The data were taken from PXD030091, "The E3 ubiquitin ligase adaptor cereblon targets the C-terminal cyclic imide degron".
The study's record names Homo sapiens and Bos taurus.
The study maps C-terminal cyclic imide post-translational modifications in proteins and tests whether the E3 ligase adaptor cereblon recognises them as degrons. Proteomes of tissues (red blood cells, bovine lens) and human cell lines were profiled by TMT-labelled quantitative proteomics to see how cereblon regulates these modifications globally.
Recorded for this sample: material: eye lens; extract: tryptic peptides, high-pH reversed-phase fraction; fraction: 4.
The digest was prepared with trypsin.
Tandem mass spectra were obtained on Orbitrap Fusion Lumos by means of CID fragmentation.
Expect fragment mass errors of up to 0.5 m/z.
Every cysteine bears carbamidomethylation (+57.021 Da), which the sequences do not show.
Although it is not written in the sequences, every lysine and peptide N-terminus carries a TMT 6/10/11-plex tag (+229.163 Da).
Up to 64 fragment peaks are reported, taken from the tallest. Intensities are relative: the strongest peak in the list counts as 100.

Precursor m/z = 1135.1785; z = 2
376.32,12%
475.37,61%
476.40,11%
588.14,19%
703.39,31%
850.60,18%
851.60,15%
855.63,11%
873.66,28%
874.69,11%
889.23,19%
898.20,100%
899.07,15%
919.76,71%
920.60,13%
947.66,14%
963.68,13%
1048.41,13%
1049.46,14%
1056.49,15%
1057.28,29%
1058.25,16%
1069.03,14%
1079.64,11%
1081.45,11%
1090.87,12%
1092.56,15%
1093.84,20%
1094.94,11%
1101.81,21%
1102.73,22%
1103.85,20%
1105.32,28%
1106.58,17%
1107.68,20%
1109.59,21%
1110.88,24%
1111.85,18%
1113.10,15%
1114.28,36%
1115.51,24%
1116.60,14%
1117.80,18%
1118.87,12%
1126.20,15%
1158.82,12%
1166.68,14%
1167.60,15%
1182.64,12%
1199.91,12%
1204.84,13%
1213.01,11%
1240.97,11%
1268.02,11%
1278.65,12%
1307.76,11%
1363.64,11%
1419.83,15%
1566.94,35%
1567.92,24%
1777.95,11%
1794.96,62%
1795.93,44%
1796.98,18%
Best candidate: SDRDKFVIFLDVK (prob. 99%)
Molecular formula: C97[13C]12H176N21[15N]3O27 | Theoretical neutral mass: 2268.3450 Da | Precursor mass error: -1.1 ppm | Neutral mass: 2268.342 Da | Order not fixed by the main ion series: S1-D2, K5-V7, F9-D11
Assignments: 376.32 y1; 475.37 y2; 476.40 y2 M+1; 588.14 b3; 703.39 y4 or b4; 850.60 y5; 898.20 b11++; 919.76 y11++; 947.66 b12++; 963.68 y6; 1126.20 precursor-H2O++; 1419.83 b8; 1566.94 y9; 1567.92 y9 M+1; 1777.95 b11-NH3; 1794.96 b11; 1795.93 b11 M+1